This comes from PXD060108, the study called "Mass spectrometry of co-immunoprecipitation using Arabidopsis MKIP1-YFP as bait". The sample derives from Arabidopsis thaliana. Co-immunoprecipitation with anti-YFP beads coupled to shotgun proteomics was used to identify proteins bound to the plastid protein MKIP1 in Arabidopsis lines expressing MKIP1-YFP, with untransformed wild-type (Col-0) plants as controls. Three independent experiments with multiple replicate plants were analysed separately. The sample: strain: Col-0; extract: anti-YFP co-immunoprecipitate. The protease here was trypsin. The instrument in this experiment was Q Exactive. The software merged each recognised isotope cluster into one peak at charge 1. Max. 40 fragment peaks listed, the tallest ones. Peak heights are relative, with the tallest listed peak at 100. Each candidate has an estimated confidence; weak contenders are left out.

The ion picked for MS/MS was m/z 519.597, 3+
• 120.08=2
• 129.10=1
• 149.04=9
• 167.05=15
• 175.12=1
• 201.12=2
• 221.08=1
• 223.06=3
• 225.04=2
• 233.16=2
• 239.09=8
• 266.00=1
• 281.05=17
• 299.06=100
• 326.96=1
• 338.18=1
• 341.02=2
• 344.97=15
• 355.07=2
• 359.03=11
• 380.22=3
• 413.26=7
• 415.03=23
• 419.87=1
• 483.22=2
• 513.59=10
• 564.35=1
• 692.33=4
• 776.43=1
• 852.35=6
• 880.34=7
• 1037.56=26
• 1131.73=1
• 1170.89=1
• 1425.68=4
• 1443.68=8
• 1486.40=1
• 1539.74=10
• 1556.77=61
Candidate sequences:
#1 LSVQNDGQLIIYR plus a calcium ion in place of two protons (+37.947 Da), site not determined: 0.40
Observed mass: 1555.769 Da
Labelled peaks: 175.12 [y(1)], 338.18 [y(2)], 564.35 [y(4)], 419.87 [y(10)+++], 1443.68 [y(12)], 201.12 [b(2)], 880.34 [b(8)], 1425.68 [y(12)-H2O], 852.35 [a(8)], 513.59 [prec-H2O+++], 1556.77 [prec]